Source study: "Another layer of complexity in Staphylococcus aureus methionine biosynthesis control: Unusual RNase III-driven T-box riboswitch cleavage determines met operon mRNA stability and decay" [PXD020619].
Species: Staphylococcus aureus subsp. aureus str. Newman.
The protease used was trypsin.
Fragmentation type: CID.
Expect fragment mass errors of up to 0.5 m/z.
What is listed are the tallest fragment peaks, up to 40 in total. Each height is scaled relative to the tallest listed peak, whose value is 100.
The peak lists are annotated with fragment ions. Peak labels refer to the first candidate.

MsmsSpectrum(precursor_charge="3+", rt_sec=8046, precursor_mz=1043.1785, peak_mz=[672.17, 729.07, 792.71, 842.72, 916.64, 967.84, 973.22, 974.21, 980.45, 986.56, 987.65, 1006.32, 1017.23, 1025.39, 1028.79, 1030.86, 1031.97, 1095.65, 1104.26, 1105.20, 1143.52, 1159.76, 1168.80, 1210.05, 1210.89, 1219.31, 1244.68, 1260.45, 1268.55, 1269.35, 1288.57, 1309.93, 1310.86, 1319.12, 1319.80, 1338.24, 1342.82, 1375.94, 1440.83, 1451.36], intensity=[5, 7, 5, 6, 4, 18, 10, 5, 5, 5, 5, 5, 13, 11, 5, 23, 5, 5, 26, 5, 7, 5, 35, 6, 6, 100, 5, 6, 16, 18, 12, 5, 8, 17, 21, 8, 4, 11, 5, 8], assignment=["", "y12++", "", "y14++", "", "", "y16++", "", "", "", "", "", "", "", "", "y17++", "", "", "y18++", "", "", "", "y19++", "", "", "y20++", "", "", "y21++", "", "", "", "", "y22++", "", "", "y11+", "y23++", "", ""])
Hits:
1. FTELTVTEFDNFVQNPSLESHYFQVK[+8.0142] [90%]
PTMs: a heavy SILAC label on K26 | Elemental formula: C138[13C]6H207N31[15N]2O45 | Precursor error: +2.3 ppm | Explained intensity: 54% | Order not fixed by the main ion series: F1-E3, N11-F12, V13-Q14, P16-K26